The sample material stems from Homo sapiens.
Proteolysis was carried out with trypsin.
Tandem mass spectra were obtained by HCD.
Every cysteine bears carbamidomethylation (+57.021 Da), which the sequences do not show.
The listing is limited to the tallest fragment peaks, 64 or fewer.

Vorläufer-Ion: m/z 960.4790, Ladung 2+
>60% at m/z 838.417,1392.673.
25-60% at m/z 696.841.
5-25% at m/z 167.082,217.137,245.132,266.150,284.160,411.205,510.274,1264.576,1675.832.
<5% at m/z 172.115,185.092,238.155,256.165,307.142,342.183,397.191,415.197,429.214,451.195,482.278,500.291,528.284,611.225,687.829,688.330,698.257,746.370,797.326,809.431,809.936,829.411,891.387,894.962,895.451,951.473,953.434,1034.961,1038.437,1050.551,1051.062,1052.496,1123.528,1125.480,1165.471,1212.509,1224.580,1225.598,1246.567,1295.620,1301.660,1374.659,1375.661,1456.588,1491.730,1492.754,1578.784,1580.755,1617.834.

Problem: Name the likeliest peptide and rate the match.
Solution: MLPSVPATAVRVSCSGCK 99%

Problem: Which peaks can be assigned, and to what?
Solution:
- 167.082: internal PS-18
- 185.092: internal PS
- 217.137: a2
- 245.132: b2
- 266.150: internal PSV-18
- 284.160: internal PSV
- 307.142: y2
- 342.183: b3
- 411.205: b4-18
- 429.214: b4
- 451.195: y4
- 500.291: a5
- 510.274: b5-18
- 528.284: b5
- 611.225: y5
- 687.829: y13-18^2
- 688.330: y13-17^2
- 696.841: y13^2
- 698.257: y6
- 746.370: y14^2
- 797.326: y7
- 829.411: y16-18^2
- 838.417: y16^2
- 894.962: y17^2
- 951.473: parent-18^2
- 953.434: y8
- 1052.496: y9
- 1123.528: y10
- 1224.580: y11
- 1295.620: y12
- 1374.659: y13-18
- 1375.661: y13-17
- 1392.673: y13
- 1491.730: y14
- 1578.784: y15
- 1675.832: y16